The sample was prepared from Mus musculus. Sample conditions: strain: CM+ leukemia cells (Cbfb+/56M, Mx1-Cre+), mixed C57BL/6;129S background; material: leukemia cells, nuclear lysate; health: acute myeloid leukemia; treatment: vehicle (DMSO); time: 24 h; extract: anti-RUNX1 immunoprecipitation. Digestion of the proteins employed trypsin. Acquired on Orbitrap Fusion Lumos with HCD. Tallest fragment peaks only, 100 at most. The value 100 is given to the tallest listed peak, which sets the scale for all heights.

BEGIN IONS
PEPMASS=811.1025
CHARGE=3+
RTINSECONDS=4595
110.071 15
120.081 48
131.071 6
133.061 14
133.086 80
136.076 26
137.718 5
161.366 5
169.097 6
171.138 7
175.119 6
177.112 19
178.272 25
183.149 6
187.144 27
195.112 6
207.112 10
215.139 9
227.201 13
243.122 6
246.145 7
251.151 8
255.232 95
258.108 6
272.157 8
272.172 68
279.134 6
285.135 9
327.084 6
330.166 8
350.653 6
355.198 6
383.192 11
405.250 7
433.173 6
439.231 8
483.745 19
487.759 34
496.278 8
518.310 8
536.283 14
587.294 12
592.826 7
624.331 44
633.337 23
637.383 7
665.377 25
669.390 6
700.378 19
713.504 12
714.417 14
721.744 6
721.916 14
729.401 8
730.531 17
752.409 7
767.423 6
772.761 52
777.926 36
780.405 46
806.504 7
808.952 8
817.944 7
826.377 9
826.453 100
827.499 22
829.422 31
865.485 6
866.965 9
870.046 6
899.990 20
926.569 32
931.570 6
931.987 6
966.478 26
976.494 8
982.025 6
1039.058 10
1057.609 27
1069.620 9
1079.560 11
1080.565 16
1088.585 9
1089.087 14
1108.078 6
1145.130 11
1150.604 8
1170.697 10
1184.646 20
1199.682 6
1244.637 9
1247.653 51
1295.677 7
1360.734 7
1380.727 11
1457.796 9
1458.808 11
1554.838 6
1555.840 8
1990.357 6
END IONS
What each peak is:
mz,ion
175.119,y_1
272.172,y_2
587.294,y_4
700.378,y_5
829.422,y_6
966.478,y_7
483.745,y_7^2
1079.560,y_8
1150.604,y_9
1247.653,y_10
624.331,y_10^2
1360.734,y_11
1457.796,y_12
729.401,y_12^2
1554.838,y_13
777.926,y_13^2
826.453,y_14^2
899.990,y_15^2
772.761,y_20^3
383.192,b_4
496.278,b_5
633.337,b_6
780.405,b_7
439.231,b_8^2
487.759,b_9^2
536.283,b_10^2
1184.646,b_11
592.826,b_11^2
1080.565,b_19^2
817.944,y_14-NH3^2
355.198,a_4
752.409,a_7
169.097,internal PA
195.112,internal PP
251.151,internal LH
285.135,internal HF
405.250,internal PPPL
518.310,internal PGLLH
665.377,internal PGLLHF
110.071,imm. H
120.081,imm. F
1458.808,y_12 13C
1555.840,y_13 13C
Leading candidate: DPGLLHFPPPLPALHELWEPR [99%]
Formula: C117H171N29O28
Calculated monoisotopic mass: 2430.2848 Da
Mass error: +0.3 ppm
Matched intensity: 54%
Backbone bonds with an ion: 17 of 20
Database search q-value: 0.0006
Source protein: Delta(14)-sterol reductase LBR (Lbr, Q3U9G9)
Observed mass: 2430.286 Da